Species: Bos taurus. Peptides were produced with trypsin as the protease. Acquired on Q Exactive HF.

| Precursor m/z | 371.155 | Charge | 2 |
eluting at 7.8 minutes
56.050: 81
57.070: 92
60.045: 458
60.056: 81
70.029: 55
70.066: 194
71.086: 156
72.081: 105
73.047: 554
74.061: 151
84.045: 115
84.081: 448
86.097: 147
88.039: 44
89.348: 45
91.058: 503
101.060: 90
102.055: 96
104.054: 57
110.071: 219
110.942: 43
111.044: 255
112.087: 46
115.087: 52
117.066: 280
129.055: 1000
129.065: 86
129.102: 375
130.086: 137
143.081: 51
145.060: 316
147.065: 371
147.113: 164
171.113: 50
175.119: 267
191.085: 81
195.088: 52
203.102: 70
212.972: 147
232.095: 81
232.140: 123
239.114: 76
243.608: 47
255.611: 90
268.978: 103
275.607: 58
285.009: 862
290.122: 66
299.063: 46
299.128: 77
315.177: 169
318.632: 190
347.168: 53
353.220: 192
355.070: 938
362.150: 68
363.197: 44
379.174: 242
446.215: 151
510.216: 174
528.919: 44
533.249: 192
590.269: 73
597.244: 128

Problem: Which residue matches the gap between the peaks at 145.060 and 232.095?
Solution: Observed 87.035, residue mass 87.032, matched to serine (S).

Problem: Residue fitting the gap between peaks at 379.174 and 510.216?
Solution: The difference is 131.042, which corresponds to methionine (M), residue mass 131.040.

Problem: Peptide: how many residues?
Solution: It has 7 residues.

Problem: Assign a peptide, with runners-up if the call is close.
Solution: SGSMM[Oxidation]GR
Reliability: almost certain, 98%
Also possible: none close

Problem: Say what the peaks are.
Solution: 60.045 a1, 104.054 imm(M), 112.087 imm(R-NH3), 117.066 a2, 145.060 b2, 175.119 y1, 232.095 b3, 232.140 y2, 255.611 y4^2, 290.122 y5-H2O^2, 299.128 y5^2, 315.177 y3-CH4SO, 318.632 y6-H2O^2, 362.150 p-H2O^2, 379.174 y3, 446.215 y4-CH4SO, 510.216 y4, 533.249 y5-CH4SO, 590.269 y6-CH4SO, 597.244 y5

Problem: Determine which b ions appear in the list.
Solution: b2 and b3.

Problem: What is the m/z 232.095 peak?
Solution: m/z 232.095 is assigned as b3, that is, the first 3 residues (SGS), charge 1+.

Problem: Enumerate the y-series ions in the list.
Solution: y1, y2, y3, y4 and y5.

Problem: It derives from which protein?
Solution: Inter-alpha-trypsin inhibitor heavy chain H4 (ITIH4, Q3T052), residues 283 to 289.